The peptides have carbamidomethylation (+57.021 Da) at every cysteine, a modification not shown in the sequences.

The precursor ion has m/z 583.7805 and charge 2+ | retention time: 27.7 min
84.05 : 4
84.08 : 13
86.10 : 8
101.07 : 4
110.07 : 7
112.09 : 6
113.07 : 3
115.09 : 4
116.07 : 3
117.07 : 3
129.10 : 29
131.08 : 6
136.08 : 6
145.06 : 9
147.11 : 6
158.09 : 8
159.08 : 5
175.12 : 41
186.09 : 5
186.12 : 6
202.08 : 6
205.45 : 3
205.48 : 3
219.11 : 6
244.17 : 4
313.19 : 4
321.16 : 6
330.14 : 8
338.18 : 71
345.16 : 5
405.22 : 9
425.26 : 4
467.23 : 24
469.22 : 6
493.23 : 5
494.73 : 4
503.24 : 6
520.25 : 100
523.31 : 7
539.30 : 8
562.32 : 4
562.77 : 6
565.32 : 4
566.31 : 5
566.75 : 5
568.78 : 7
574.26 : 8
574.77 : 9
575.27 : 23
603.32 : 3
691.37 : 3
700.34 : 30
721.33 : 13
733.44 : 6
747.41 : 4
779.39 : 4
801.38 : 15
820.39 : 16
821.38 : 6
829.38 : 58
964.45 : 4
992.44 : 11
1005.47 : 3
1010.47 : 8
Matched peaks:
175.12: y1 +R
338.18: y2 +Y
467.23: y3 +E
145.06: b2 +SG
202.08: b3 +G
330.14: b4 +Q
700.34: b7 +VRD
829.38: b8 +E
992.44: b9 +Y
158.09: y1-17
321.16: y2-17
721.33: y5-17
820.39: y6-17
1005.47: y8-17
503.24: y8-17^2
117.07: a2
801.38: a8
964.45: a9
574.77: p-18^2
575.27: p-17^2
186.09: int(GQ)
84.05: imm. E-18
101.07: imm. Q
112.09: imm. R-17
136.08: imm. Y
Interpretation: SGGQVRDEYR, 0.99
Modifications: none; Formula: C47H75N17O18; Matched intensity: 54%; Cleavages seen: 6 of 9; Protein: Nuclear cap-binding protein subunit 2 (NCBP2, P52298); Protein positions: 130-139; Stretches of unproven order: S1-G2, V5-D7

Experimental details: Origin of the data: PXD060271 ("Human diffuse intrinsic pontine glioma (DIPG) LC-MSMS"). The sample is from Homo sapiens. Recorded for this sample: material: cells; extract: anti-Flag immunoprecipitation. Digestion protease: trypsin. Instrument = Q Exactive HF; fragmentation = HCD.